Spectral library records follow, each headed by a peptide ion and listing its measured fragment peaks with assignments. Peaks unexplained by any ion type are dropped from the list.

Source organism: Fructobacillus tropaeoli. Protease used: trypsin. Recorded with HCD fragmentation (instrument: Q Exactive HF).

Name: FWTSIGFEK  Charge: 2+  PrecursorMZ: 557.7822
74.0605 ... 5 immonium T | 84.0447 ... 3 immonium E-H2O | 84.0812 ... 5 immonium K-NH3 | 86.0969 ... 30 immonium L/I | 102.0556 ... 2 immonium E | 120.0808 ... 100 immonium F
129.1023 ... 8 y(1)-H2O | 130.0861 ... 5 y(1)-NH3 | 147.1125 ... 12 y(1) | 159.0916 ... 19 immonium W | 177.1023 ... 2 internal GF-CO | 205.0970 ... 4 internal GF
258.1448 ... 8 y(2)-H2O | 276.1538 ... 9 y(2) | 306.1596 ... 36 a(2) | 334.1548 ... 15 b(2) | 359.1943 ... 2 internal TSIG | 423.2221 ... 6 y(3)
480.2441 ... 19 y(4) | 593.3282 ... 6 y(5) | 680.3591 ... 7 y(6) | 781.4066 ... 11 y(7)
Confidence: near certain

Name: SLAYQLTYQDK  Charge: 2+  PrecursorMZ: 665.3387
60.0452 ... 2 a(1) | 74.0606 ... 2 immonium T | 84.0450 ... 3 immonium Q-NH3 | 84.0815 ... 3 immonium K-NH3 | 86.0969 ... 25 immonium L/I | 101.0713 ... 14 immonium Q
129.1023 ... 5 y(1)-H2O | 130.0863 ... 3 y(1)-NH3 | 136.0756 ... 29 immonium Y | 147.1122 ... 5 y(1) | 157.1342 ... 2 internal LA-CO | 173.1283 ... 100 a(2)
185.1280 ... 2 internal LA | 201.1232 ... 72 b(2) | 207.1124 ... 17 internal AY-CO | 235.1077 ... 7 internal AY | 237.1234 ... 3 internal TY-CO | 242.1490 ... 3 internal QL
244.0925 ... 3 internal QD | 244.1278 ... 1 y(2)-H2O | 262.1400 ... 9 y(2) | 265.1163 ... 1 internal TY | 272.1600 ... 32 b(3) | 292.1293 ... 12 internal YQ
363.1666 ... 6 internal AYQ | 372.1867 ... 6 y(3)-H2O | 373.1714 ... 5 y(3)-NH3 | 390.1971 ... 10 y(3) | 393.1790 ... 2 internal TYQ | 407.2278 ... 3 a(4)
417.2107 ... 1 b(4)-H2O | 435.2239 ... 2 b(4) | 553.2601 ... 12 y(4) | 654.3088 ... 12 y(5) | 767.3909 ... 8 y(6) | 878.4275 ... 2 y(7)-NH3
Confidence: near certain

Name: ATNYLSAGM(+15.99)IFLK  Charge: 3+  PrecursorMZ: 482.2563
60.0451 ... 17 immonium S | 74.0606 ... 9 y(1) 2+ | 84.0812 ... 13 immonium K-NH3 | 86.0969 ... 100 immonium L/I | 87.0558 ... 19 immonium N | 120.0810 ... 29 immonium F
129.1023 ... 11 y(1)-H2O | 130.0864 ... 11 y(1)-NH3 | 131.0813 ... 8 internal SA-CO | 136.0756 ... 15 immonium Y | 145.0972 ... 15 a(2) | 147.1128 ... 20 y(1)
155.0813 ... 7 b(2)-H2O | 159.0761 ... 5 internal SA | 173.0923 ... 18 b(2) | 173.1284 ... 30 internal LS-CO | 201.1234 ... 8 internal LS | 205.0638 ... 3 internal GM(+15.99)
216.0980 ... 5 internal TN | 233.1642 ... 4 internal IF-CO | 250.1185 ... 13 internal NY-CO | 260.1957 ... 8 y(2) | 261.1590 ... 3 internal IF | 269.1239 ... 8 b(3)-H2O
278.1118 ... 5 internal NY | 287.1351 ... 11 b(3) | 318.1469 ... 4 internal GM(+15.99)I | 363.1327 ... 3 internal SAGM(+15.99) | 379.1596 ... 3 internal TNY | 407.2661 ... 9 y(3)
422.2028 ... 8 a(4) | 450.1979 ... 7 b(4) | 520.3475 ... 6 y(4) | 660.4105 ... 6 y(6)-CH4SO | 724.4054 ... 4 y(6)
Confidence: near certain

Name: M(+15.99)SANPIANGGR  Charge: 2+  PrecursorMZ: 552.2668
60.0449 ... 5 immonium S | 70.0659 ... 18 immonium P | 86.0967 ... 9 immonium L/I | 87.0553 ... 7 immonium N | 171.0765 ... 13 b(2)-CH4SO | 175.1190 ... 9 y(1)
183.1492 ... 14 internal PI-CO | 186.0873 ... 12 internal AN | 207.0796 ... 33 a(2) | 211.1438 ... 12 internal PI | 217.0642 ... 18 b(2)-H2O | 235.0744 ... 100 b(2)
242.1133 ... 14 b(3)-CH4SO | 255.1089 ... 9 internal SAN-H2O | 273.1182 ... 7 internal SAN | 288.1006 ... 14 b(3)-H2O | 289.1618 ... 36 y(3) | 306.1105 ... 42 b(3)
356.1541 ... 8 b(4)-CH4SO | 392.1569 ... 8 a(4) | 402.1443 ... 9 b(4)-H2O | 403.1328 ... 8 b(4)-NH3 | 403.2035 ... 16 y(4) | 420.1547 ... 22 b(4)
474.2408 ... 38 y(5) | 587.3243 ... 6 y(6) | 684.3796 ... 58 y(7) | 798.4178 ... 10 y(8)
Confidence: near certain